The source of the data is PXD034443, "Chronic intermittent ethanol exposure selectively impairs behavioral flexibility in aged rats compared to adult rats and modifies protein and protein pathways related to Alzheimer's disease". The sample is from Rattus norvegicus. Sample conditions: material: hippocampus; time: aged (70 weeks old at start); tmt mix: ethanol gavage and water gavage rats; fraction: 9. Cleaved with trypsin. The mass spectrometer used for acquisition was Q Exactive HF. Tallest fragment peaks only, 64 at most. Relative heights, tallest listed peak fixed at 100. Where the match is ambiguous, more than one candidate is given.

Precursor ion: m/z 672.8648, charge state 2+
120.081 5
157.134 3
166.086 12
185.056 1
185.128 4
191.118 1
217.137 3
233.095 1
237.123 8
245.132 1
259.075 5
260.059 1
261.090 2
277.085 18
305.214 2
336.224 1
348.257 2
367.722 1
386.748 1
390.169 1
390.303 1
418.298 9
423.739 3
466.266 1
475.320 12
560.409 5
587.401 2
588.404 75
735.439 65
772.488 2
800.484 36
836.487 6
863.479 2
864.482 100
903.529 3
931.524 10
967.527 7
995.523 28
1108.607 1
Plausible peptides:
- [TMTpro]-LGLM[Oxidation]EMIAF: very strong
Modifications: a TMTpro tag on the N-terminus and oxidation on M4
Calculated monoisotopic mass: 1343.7154 Da
Error: -0.2 ppm
Intensity explained: 95%
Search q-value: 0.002
Observed mass: 1343.715 Da
Order not fixed by the main ion series: none
Fragment annotation: {"b5": 864.482, "b3": 588.404, "b4": 735.439, "b5-CH4SO": 800.484, "b6": 995.523, "internal-M[Oxidation]E": 277.085, "b2": 475.320, "y1": 166.086, "b6-CH4SO": 931.524, "b1": 418.298, "y2": 237.123, "a6": 967.527, "a5": 836.487, "imm F": 120.081, "a3": 560.409, "internal-M[Oxidation]E-H2O": 259.075, "internal-IA": 185.128, "internal-MI-CO": 217.137, "internal-IA-CO": 157.134, "whole tag": 305.214, "internal-EM": 261.090, "internal-EM-CO": 233.095, "b7": 1108.607, "internal-LM[Oxidation]E": 390.169, "a1": 390.303, "internal-MI": 245.132}